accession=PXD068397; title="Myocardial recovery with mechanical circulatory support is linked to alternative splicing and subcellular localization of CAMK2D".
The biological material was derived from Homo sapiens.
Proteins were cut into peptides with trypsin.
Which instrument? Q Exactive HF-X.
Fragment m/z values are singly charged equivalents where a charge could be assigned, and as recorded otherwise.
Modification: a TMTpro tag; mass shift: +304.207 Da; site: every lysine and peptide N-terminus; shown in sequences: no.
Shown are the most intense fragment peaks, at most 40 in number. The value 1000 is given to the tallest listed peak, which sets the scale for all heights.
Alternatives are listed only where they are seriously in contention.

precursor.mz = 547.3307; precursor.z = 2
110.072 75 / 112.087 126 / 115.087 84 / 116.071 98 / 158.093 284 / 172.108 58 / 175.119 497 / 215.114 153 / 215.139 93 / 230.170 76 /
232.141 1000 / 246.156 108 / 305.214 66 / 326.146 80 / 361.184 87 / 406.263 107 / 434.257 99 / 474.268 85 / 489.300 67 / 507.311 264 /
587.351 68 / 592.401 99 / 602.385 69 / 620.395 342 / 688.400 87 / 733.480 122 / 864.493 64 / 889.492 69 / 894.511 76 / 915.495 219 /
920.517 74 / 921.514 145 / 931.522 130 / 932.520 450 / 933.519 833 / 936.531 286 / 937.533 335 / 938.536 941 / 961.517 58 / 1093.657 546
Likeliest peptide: TTIIEGR (prob. 99%)
Modifications: only the fixed ones
Formula: C41[13C]7H85N11[15N]2O15
Calculated monoisotopic mass: 1092.6464 Da
Precursor mass error: +0.4 ppm
Intensity explained: 48%
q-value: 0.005
Protein: Large ribosomal subunit protein mL66 (MRPS18A, Q9NVS2)
Location: 46-52
Organism: Homo sapiens
Residues the ladder does not order: none
Fragment annotation: imm(R-NH3) (112.09), y1-NH3 (158.09), y1 (175.12), y2-NH3 (215.11), y2 (232.14), cleaved tag (305.21), y3 (361.18), b1 (406.26), y4 (474.27), b2-H2O (489.30), b2 (507.31), y5 (587.35), a3 (592.40), b3-H2O (602.39), b3 (620.40), y6 (688.40), b4 (733.48), p (1093.66)